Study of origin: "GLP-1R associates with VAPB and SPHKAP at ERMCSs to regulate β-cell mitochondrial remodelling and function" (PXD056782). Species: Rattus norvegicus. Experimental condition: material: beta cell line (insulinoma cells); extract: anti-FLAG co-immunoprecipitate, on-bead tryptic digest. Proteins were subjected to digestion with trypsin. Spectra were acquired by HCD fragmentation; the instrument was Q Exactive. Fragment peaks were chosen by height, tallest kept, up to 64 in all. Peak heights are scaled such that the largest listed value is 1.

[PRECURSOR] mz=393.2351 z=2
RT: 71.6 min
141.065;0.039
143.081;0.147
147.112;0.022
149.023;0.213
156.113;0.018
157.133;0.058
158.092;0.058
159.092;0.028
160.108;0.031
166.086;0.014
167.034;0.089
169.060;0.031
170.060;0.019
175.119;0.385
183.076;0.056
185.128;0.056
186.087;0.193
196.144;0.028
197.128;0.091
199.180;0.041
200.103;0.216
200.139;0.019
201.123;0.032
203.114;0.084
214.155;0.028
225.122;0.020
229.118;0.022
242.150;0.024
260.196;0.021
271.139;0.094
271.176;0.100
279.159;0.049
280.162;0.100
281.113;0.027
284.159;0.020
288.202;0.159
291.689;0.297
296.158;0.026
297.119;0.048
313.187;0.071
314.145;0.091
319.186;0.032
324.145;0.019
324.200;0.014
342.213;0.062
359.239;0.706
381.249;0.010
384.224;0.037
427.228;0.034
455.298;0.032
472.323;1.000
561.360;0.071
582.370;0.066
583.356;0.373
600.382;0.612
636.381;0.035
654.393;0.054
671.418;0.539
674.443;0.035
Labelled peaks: 175.12 [y1] | 288.20 [y2] | 359.24 [y3] | 472.32 [y4] | 600.38 [y5] | 671.42 [y6] | 186.09 [b2] | 314.15 [b3] | 427.23 [b4] | 271.18 [y2-NH3] | 342.21 [y3-NH3] | 455.30 [y4-NH3] | 583.36 [y5-NH3] | 654.39 [y6-NH3] | 297.12 [b3-NH3] | 158.09 [a2] | 157.13 [internal LA-CO] | 185.13 [internal LA] | 200.10 [internal AQ] | 214.16 [internal QL-CO] | 242.15 [internal QL] | 313.19 [internal AQL] | 384.22 [internal AQLA]
Ranked matches:
1. [Carbamyl]-AAQLAIR - good
Modifications: carbamylation on the N-terminus
Elemental formula: C33H60N12O10
Calculated monoisotopic mass: 784.4555 Da
Error: +0.1 ppm
Share of listed intensity explained: 72%
Backbone bonds with an ion: 6 of 6